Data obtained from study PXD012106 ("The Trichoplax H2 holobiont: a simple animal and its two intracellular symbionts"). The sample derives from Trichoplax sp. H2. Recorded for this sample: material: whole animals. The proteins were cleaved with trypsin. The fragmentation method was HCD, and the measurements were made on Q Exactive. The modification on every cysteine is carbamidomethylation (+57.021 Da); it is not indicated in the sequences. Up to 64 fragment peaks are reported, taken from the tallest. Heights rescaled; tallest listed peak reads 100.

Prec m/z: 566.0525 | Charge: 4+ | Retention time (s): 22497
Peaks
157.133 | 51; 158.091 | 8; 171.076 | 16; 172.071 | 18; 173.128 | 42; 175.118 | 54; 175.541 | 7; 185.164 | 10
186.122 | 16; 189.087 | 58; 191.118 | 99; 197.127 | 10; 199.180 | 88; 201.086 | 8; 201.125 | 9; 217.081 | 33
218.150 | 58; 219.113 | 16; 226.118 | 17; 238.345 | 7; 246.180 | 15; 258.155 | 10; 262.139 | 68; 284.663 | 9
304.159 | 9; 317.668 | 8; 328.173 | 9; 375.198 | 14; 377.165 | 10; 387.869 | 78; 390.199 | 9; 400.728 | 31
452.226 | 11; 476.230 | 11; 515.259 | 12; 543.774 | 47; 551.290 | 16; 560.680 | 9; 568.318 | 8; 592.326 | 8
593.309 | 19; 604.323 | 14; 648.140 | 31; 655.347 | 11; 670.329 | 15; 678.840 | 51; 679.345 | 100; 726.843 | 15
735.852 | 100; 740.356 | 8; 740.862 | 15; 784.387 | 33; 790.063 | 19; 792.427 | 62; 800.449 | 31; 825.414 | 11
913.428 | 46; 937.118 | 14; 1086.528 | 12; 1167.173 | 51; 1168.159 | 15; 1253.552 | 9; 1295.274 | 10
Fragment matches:
173.128,a2
189.087,y3++
201.125,b2
262.139,y2
377.165,y3
400.728,y7++
452.226,b4
476.230,y4
515.259,y9++
543.774,y10++
551.290,b5
593.309,y11++
604.323,y5
670.329,y13-NH3++
678.840,y13++
679.345,b6
792.427,b7
800.449,y7
1086.528,y10
Candidate peptides:
#1 SINHVQLLGNVGNDPVKVDDK (99%)
Modifications: none
Formula: C97H161N29O33
Bond coverage: 14 of 20
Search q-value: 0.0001
Source protein: Single-stranded DNA-binding protein (TRIADDRAFT_61842, B3SC42)
Position in protein: 251-271